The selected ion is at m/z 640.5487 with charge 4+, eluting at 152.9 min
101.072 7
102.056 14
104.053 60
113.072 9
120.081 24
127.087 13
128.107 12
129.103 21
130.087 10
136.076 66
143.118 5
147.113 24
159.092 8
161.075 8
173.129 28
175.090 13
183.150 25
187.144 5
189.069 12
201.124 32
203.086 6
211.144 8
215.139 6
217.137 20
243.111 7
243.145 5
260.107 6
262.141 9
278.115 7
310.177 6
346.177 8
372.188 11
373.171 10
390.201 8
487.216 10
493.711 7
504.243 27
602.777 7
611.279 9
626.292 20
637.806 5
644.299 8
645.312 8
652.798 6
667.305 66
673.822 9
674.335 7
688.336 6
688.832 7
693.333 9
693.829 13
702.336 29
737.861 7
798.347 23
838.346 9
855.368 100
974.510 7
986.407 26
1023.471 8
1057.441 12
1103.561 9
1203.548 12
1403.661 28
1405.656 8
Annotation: 147.113 -> y1 +K, 262.141 -> y2 +D, 390.201 -> y3 +Q, 504.243 -> y4 +N, 667.305 -> y5 +Y, 798.347 -> y6 +M, 855.368 -> y7 +G, 986.407 -> y8 +M, 493.711 -> y8^2+, 1057.441 -> y9 +A, 201.124 -> b2 +VT, 974.510 -> b8, 1103.561 -> b9 +E, 645.312 -> b11^2+ +EG, 673.822 -> b12^2+ +G, 1403.661 -> b13 +G, 702.336 -> b13^2+, 129.103 -> y1-18, 130.087 -> y1-17, 372.188 -> y3-18, 373.171 -> y3-17, 487.216 -> y4-17, 838.346 -> y7-17, 346.177 -> b3-18, 693.333 -> b13-18^2+, 173.129 -> a2, 161.075 -> internal-MG-28, 175.090 -> internal-AM-28, 189.069 -> internal-MG, 203.086 -> internal-AM, 243.111 -> internal-NQ, 260.107 -> internal-AMG, 278.115 -> internal-YN, 101.072 -> Imm-Q, 102.056 -> Imm-E, 104.053 -> Imm-M, 120.081 -> Imm-F, 136.076 -> Imm-Y, 693.829 -> b13-18^2+ M+1
Match: VTYLVHNFEEGGGVAMGMYNQDK
Conf.: 99%
Other possibilities: none in contention
Modifications: none
Chemical formula: C112H167N29O36S2
Precursor error: +3.4 ppm
Matched intensity: 77%
Species: Homo sapiens
Observed mass: 2558.166 Da
Order taken from the database: V1-T2, Y3-F8, E10-G11

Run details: This sample is of Homo sapiens origin. Experimental condition: material: colorectal tissue, microdissected cells (FFPE); clinical group: adenoma. Proteolysis was carried out with trypsin. The fragmentation method was HCD.